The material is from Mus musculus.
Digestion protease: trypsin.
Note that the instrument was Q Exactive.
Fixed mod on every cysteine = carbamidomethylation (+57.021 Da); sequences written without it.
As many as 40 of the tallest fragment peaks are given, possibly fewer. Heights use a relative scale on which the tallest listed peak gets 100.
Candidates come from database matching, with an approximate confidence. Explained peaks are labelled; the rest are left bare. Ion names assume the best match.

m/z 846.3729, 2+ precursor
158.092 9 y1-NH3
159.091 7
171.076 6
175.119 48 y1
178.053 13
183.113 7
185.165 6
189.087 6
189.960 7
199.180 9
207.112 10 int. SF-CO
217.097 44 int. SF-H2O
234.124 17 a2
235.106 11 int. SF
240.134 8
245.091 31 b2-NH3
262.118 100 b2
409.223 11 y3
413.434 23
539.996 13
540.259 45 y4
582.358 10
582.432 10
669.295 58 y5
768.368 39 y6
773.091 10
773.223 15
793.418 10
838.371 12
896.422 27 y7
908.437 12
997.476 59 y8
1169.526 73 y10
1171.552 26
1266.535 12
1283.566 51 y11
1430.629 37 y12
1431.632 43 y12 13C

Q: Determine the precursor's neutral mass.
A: 1690.731 Da, which is the difference m/z − 1.00728 multiplied by 2.

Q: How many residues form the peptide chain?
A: Peptide length = 14 residues.

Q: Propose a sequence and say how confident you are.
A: FNFNGDTQVEMSFR - 0.90

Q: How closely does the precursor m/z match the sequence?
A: m/z (calc) = 846.3778; error = -5.7 ppm.

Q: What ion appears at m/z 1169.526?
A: The annotation at m/z 1169.526 is y10, which stands for the last 10 residues (GDTQVEMSFR), charge 1+.

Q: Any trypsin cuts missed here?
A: No missed sites.

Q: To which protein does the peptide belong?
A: Sorbin and SH3 domain-containing protein 1 (Sorbs1, Q62417), residues 1132 to 1145.